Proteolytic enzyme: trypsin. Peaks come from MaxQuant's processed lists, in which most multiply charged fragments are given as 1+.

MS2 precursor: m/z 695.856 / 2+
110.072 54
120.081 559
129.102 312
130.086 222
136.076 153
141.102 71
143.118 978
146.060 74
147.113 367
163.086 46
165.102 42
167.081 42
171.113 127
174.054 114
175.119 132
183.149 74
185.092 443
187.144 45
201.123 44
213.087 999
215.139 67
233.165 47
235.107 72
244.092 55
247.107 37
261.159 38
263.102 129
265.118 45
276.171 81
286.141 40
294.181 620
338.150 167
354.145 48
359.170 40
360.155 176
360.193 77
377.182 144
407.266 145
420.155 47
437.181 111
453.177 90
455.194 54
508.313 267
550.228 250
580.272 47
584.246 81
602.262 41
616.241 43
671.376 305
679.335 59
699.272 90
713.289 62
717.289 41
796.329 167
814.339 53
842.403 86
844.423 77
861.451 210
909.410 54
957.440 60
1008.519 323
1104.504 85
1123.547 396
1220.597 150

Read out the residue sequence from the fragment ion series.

With a charge of 2+, the precursor at m/z 695.856 amounts to 1389.697 Da as a neutral molecule.

y series | from C-terminus | start H2O + H+ (19.018):
y1 147.113: +128.095 = K
y2 294.181: +147.068 = F
y3 407.266: +113.085 = L/I
y4 508.313: +101.047 = T
y5 671.376: +163.063 = Y
y6 861.451: +190.075 = W(+3.99)
y7 1008.519: +147.068 = F
y8 1123.547: +115.028 = D
y9 1220.597: +97.050 = P
Going from the last y ion to the whole peptide (MH+): 170.11 = a gap that may be A + V, or G + L/I (this step gives no order)

Sequence with mass gaps: {170.11}PDFW[+3.9949]YTLFK. L stands for leucine or isoleucine, which have the same mass.

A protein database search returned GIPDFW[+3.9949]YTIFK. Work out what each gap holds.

170.11 = GI (calculated 170.106)
Calculated mass 1389.697 Da; observed 1389.697 Da.

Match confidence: 90%
Peak labels:
- 213.087: int(PD)
- 143.118: a2
- 294.181: y2
- 120.081: imm. F
- 185.092: int(PD-28)
- 1123.547: y8
- 147.113: y1
- 1008.519: y7
- 129.102: y1-18
- 671.376: y5
- 508.313: y4
- 550.228: int(PDFW[+3.9949])
- 130.086: y1-17
- 861.451: y6
- 360.155: int(PDF)
- 338.150: int(FW[+3.9949])
- 136.076: imm. Y
- 1220.597: y9
- 407.266: y3
- 263.102: int(DF)
- 171.113: b2
- 437.181: int(W[+3.9949]YT-18)
- 453.177: int(DFW[+3.9949])
- 276.171: y2-18
- 844.423: y6-17
- 235.107: int(DF-28)
- 215.139: int(TI)
- 713.289: int(PDFW[+3.9949]Y)
- 455.194: int(W[+3.9949]YT)
- 814.339: int(PDFW[+3.9949]YT)
- 354.145: int(W[+3.9949]Y)
- 233.165: int(IF-28)
- 265.118: int(YT)
- 187.144: int(TI-28)
- 616.241: int(DFW[+3.9949]Y)
- 602.262: int(FW[+3.9949]YT)
- 261.159: int(IF)
- 247.107: int(YT-18)